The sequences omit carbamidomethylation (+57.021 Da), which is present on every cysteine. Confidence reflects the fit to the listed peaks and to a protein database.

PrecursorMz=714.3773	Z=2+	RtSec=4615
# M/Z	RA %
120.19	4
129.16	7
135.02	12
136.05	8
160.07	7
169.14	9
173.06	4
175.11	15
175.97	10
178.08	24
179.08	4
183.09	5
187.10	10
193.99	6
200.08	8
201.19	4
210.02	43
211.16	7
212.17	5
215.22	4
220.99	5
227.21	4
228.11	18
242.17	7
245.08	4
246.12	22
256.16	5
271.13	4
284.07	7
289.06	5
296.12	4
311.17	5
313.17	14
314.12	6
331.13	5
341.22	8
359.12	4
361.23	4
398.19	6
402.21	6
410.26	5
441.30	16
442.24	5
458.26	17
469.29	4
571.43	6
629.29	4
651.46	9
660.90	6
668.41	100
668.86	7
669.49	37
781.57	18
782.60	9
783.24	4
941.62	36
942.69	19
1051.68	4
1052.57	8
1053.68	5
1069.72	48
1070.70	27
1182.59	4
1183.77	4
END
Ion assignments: y1+ +R = 175.11 | y2+ +W = 361.23 | y3+ +P = 458.26 | y4+ +L = 571.43 | y5+ +P = 668.41 | y6+ +I = 781.57 | y7+ +C = 941.62 | y8+ +Q = 1069.72 | y9+ +I = 1182.59 | b3+ +SGT = 246.12 | b4+ +I = 359.12 | y3-NH3+ = 441.30 | y5-NH3+ = 651.46 | y8-NH3+ = 1052.57 | b3-H2O+ = 228.11 | b4-H2O+ = 341.22 | b5-H2O+ = 469.29 | b6-H2O+ = 629.29 | a4+ = 331.13 | y3-NH3+ isotope = 442.24 | y6+ isotope = 782.60 | y7+ isotope = 942.69 | y8-NH3+ isotope = 1053.68 | y8+ isotope = 1070.70 | y9+ isotope = 1183.77
Peptide: SGTIQCIPLPWR, probability 99%
Modified residues: only the fixed ones
Elemental formula: C64H102N18O17S
Intensity explained: 56%
Bond coverage: 9 of 11
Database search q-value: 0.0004
Precursor neutral mass: 1426.740 Da

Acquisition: Cleavage enzyme: trypsin. Fragmentation was done with HCD. The fragment scans are low resolution (about ±0.5 m/z).